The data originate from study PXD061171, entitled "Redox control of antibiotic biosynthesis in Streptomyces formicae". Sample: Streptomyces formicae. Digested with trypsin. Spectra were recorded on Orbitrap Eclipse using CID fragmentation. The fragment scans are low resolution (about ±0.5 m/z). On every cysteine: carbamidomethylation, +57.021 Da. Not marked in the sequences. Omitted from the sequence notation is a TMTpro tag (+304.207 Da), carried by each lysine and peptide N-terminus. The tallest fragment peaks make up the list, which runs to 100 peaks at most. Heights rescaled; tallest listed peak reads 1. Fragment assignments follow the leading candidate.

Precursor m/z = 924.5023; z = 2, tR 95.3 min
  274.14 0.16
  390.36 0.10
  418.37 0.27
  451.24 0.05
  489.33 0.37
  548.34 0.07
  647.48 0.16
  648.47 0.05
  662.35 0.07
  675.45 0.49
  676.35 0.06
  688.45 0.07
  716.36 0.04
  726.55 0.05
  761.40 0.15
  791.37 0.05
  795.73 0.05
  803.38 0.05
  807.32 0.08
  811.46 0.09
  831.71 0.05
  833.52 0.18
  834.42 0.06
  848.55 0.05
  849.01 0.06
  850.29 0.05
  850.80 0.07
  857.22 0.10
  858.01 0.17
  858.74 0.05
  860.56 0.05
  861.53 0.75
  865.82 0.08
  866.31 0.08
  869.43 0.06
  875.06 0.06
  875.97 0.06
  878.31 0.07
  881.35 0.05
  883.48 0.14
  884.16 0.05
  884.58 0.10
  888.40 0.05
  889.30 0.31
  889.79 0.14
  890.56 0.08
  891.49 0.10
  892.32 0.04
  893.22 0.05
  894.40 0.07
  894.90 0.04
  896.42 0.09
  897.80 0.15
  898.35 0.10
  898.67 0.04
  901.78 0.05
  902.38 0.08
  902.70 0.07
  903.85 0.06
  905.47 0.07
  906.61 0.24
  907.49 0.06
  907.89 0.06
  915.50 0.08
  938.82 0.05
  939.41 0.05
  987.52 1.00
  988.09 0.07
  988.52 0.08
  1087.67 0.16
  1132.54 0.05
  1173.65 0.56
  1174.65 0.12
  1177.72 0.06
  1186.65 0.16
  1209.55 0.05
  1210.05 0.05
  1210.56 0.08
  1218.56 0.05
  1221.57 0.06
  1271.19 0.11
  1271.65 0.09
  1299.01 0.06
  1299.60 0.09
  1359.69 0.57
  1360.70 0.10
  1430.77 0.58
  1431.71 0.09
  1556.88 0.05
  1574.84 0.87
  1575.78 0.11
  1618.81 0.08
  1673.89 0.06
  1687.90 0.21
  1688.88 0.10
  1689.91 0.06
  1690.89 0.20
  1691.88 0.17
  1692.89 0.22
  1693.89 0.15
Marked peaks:
ion	m/z
y2+	274.14
y6+	662.35
y7+	761.40
y9+	987.52
y10+	1173.65
y11+	1359.69
y12+	1430.77
b1+	418.37
b2+	489.33
b3+	675.45
b4+	861.53
b6+	1087.67
b7+	1186.65
b11+	1574.84
b12+	1673.89
b11-H2O+	1556.88
a1+	390.36
a3+	647.48
a4+	833.52
precursor-H2O++	915.50
b3+ 13C	676.35
y10+ 13C	1174.65
y11+ 13C	1360.70
y12+ 13C	1431.71
b11+ 13C	1575.78
Suggested sequence: LAWWPEVTATDVR
Posterior probability: 0.99
Chemical formula: C80[13C]7H131N19[15N]2O23 | Bonds covered: 8 of 12 | From protein: Uncharacterized protein (KY5_0160c, A0A291Q100) | Position in protein: 368-380 | Protein's organism: Streptomyces formicae | Neutral mass: 1846.990 Da | Order not fixed by the main ion series: P5-E6, T8-D11